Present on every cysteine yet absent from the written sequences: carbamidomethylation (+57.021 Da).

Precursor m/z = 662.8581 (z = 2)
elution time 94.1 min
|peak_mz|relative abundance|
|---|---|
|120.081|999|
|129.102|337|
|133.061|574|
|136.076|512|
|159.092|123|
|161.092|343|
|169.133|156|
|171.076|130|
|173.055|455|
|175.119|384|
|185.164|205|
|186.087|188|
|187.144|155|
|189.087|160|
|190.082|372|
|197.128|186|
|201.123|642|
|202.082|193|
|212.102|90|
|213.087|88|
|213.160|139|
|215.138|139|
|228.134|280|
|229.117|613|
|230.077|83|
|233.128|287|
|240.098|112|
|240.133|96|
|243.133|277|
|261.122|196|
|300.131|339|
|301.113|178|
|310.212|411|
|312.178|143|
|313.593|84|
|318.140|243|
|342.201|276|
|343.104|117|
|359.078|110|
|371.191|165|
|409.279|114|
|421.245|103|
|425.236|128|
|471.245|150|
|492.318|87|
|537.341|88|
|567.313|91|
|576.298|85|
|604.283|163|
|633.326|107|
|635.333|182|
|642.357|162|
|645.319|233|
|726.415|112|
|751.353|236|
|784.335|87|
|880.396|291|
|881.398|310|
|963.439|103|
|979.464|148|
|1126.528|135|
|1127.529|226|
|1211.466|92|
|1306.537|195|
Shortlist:
1. DIIEQPVLVQGN | high, 99%
Modified residues: none
Molecular formula: C58H97N15O20
Calculated mass: 1323.7034 Da
Precursor error: -1.3 ppm
Intensity explained: 33%
Cleavages seen: 7 of 11
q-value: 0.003
Taxon: Homo sapiens
Residues the ladder does not order: D1-I2, P6-V9
Interpreted peaks: 133.061 (y1+), 173.055 (y2-NH3+), 190.082 (y2+), 201.123 (a2+), 229.117 (b2+), 300.131 (y3-H2O+), 301.113 (y3-NH3+), 310.212 (int. PVL), 318.140 (y3+), 342.201 (b3+), 371.191 (int. IEQ), 409.279 (int. PVLV), 471.245 (b4+), 537.341 (int. PVLVQ), 726.415 (y7+)

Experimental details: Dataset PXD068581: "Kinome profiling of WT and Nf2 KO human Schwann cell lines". The sample was obtained from Homo sapiens. Experimental condition: strain: hTERT ipn02.3 2lambda Schwann cell line; material: cultured Schwann cells; genotype: NF2 knockout; clone: NF2 knockout clone 3; medium: DMEM with 10% fetal bovine serum; extract: multiplexed kinase inhibitor bead (MIB) enrichment. Proteins were digested with trypsin. Fragment spectra were generated by HCD and measured on Q Exactive HF.